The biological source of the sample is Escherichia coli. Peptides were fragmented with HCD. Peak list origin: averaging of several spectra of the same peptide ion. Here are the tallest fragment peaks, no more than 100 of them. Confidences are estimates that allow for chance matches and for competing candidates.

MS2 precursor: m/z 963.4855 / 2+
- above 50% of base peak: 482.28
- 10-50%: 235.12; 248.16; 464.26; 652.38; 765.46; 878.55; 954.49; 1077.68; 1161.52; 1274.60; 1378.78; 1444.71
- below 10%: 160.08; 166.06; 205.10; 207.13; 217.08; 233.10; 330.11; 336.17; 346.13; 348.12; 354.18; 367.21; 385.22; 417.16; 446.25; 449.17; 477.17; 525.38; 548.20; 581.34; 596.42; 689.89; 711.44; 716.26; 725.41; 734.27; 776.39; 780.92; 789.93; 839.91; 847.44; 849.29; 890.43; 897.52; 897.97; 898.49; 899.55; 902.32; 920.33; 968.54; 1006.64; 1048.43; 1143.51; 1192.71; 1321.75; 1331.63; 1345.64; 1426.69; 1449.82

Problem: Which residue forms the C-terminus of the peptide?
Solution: K = lysine.

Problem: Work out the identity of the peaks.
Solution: 248.16 -> y2; 385.22 -> y3; 482.28 -> y4; 581.34 -> y5; 652.38 -> y6; 765.46 -> y7; 878.55 -> y8; 1006.64 -> y9; 1077.68 -> y10; 1192.71 -> y11; 1321.75 -> y12; 1378.78 -> y13; 689.89 -> y13++; 1449.82 -> y14; 725.41 -> y14++; 789.93 -> y15++; 847.44 -> y16++; 897.97 -> y17++; 233.10 -> b2; 348.12 -> b3; 477.17 -> b4; 548.20 -> b5; 734.27 -> b7; 849.29 -> b8; 920.33 -> b9; 1048.43 -> b10; 1161.52 -> b11; 1274.60 -> b12; 1345.64 -> b13; 1444.71 -> b14; 839.91 -> b16++; 890.43 -> b17++; 367.21 -> y3-H2O; 464.26 -> y4-H2O; 780.92 -> y15-H2O++; 330.11 -> b3-H2O; 716.26 -> b7-H2O; 902.32 -> b9-H2O; 1143.51 -> b11-H2O; 1426.69 -> b14-H2O; 205.10 -> a2; 449.17 -> a4; 954.49 -> precursor-H2O++; 207.13 -> int. PH-CO; 217.08 -> int. TD; 235.12 -> int. PH; 336.17 -> int. PHT; 346.13 -> int. TDE; 417.16 -> int. TDEA

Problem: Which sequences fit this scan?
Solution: MTDEAGEDAKLIAVPHTK, probability 0.99